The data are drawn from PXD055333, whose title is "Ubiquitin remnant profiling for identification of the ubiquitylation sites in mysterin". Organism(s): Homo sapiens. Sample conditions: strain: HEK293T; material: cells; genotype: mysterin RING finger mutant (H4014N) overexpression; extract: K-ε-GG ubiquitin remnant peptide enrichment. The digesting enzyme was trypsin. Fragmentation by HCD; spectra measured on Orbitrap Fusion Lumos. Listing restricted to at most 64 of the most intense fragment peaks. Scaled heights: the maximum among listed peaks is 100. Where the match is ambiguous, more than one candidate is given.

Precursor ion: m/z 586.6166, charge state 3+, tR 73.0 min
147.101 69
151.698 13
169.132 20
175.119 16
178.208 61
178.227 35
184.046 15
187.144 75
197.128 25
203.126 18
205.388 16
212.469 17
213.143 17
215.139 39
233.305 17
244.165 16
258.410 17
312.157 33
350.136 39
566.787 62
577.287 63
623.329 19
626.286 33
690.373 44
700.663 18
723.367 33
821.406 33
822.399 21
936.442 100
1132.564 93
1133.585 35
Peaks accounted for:
- y1, 175.12
- y3, 577.29
- y4, 690.37
- y5, 821.41
- y6, 936.44
- y8, 1132.56
- y8^2, 566.79
- y9^2, 623.33
- b5, 626.29
- b7, 822.40
- internal PV, 197.13
- internal PVD, 312.16
- internal GYE, 350.14
ID: YGYEIPVDMLC(cam)K(gg)R (prob. 0.99)
PTMs: carbamidomethylation on C11 and a diglycine remnant of ubiquitin on K12
Elemental formula: C77H120N20O23S2
Calculated mass: 1756.8277 Da
Mass error: +0.2 ppm
Share of listed intensity explained: 52%
Bonds covered: 7 of 12
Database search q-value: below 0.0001
Protein: Proteasome subunit alpha type-6 (PSMA6, P60900)
Species: Homo sapiens
Observed mass: 1756.828 Da